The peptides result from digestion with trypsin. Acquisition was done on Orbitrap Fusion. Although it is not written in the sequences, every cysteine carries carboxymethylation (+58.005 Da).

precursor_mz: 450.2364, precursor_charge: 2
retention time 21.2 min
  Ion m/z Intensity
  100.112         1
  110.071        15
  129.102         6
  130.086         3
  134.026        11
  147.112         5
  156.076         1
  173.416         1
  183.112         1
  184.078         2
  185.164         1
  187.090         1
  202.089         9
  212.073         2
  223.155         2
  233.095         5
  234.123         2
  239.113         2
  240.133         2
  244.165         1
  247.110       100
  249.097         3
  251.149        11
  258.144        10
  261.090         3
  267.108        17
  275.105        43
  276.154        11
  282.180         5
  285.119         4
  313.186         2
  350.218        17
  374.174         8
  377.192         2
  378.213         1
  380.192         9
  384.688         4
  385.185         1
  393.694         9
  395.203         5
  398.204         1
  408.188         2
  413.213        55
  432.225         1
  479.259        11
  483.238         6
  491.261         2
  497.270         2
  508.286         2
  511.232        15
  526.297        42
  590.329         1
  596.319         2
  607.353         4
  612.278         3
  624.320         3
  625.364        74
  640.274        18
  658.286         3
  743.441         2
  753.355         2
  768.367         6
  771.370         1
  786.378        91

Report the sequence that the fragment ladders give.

The 2+ precursor at m/z 450.2364 corresponds to a neutral mass of 898.458 Da.

The y ladder begins at 19.018 (water plus a proton) and is read from the C-terminus:
y1 147.112: +128.094 = K
y2 276.154: +129.042 = E
y3 413.213: +137.059 = H
y4 526.297: +113.084 = L/I
y5 625.364: +99.067 = V
y6 786.378: +161.014 = C(+58.01)
Taking the last y ion from MH+ leaves 113.09 = L/I

b-ion ladder, read starting at the N-terminus, from a single proton (1.007):
b2 275.105: +274.098 = a gap, perhaps C(+58.01) + L/I
b3 374.174: +99.069 = V
b5 624.320: +250.146 = a gap, perhaps H + L/I
b6 753.355: +129.035 = E
Step from the last b ion to MH+ less water: 128.10 = K

Match = LCVLHEK, mass (calc.) = 898.458 Da. Telling L from I takes more than these masses.

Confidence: near certain
Peaks accounted for: imm H at 110.071; y1-H2O at 129.102; y1-NH3 at 130.086; y1 at 147.112; internal LH-CO at 223.155; internal CV-CO at 233.095; internal HE-CO at 239.113; a2 at 247.110; internal HE-H2O at 249.097; internal LH at 251.149; y2-H2O at 258.144; internal CV at 261.090; internal HE at 267.108; b2 at 275.105; y2 at 276.154; y5 2+ at 313.186; internal VLH at 350.218; b3 at 374.174; internal LHE at 380.192; y6-H2O 2+ at 384.688; y6 2+ at 393.694; y3-H2O at 395.203; y3 at 413.213; internal VLHE at 479.259; y4-H2O at 508.286; internal CVLH at 511.232; y4 at 526.297; a5 at 596.319; y5-H2O at 607.353; b5 at 624.320; y5 at 625.364; b6 at 753.355; y6-H2O at 768.367; y6 at 786.378